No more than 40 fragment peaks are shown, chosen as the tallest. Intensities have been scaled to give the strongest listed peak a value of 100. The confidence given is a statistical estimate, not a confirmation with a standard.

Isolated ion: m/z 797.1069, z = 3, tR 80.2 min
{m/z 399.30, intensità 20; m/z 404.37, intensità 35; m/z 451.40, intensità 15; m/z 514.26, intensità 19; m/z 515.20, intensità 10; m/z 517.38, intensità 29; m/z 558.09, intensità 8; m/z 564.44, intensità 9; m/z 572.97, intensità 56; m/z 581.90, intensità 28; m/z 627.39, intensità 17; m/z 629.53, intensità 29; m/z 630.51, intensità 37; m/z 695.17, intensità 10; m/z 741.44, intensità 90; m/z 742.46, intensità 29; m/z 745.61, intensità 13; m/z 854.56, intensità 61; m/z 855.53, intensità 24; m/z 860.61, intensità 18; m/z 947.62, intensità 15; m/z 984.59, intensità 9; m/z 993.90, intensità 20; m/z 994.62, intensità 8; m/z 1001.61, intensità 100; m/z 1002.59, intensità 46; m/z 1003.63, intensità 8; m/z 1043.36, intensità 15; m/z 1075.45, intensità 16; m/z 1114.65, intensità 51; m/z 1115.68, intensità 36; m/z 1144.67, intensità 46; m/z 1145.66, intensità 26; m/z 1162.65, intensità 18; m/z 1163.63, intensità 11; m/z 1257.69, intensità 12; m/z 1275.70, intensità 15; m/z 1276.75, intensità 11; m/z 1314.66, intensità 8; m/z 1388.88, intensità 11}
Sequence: (itraq8)-VLIDDSQSIIFINLDSHR, probability 0.99
Calculated mass: 2388.2956 Da | Precursor mass error: +1.4 ppm | Share of listed intensity explained: 81% | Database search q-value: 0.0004 | Protein match: Magnesium transporter MRS2 homolog, mitochondrial (Mrs2, Q9ET09) | Observed mass: 2388.299 Da
Fragment matches: 1001.61 is y8, 741.44 is y6, 854.56 is y7, 1114.65 is y9, 1144.67 is b8-H2O, 1002.59 is y8 isotope, 630.51 is b3, 1115.68 is y9 isotope, 404.37 is b1, 517.38 is b2, 742.46 is y6 isotope, 629.53 is b9-H2O++, 855.53 is y7 isotope, 399.30 is y3, 993.90 is y17++, 514.26 is y4, 1162.65 is b8, 860.61 is b5, 627.39 is y5, 947.62 is b6, 1275.70 is b9, 745.61 is b4, 1388.88 is b10, 1276.75 is b9 isotope, 1163.63 is b8 isotope, 695.17 is b10++, 984.59 is y8-NH3 or y17-H2O++, 558.09 is y9++, 1314.66 is y11

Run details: Source species: Rattus rattus. The sample: material: INS-1E insulinoma cells; strain: INS-1E. Protein cleavage by trypsin. Instrument: LTQ Orbitrap Velos (fragmentation by CID). MS2 resolution: low (0.5 m/z tolerance).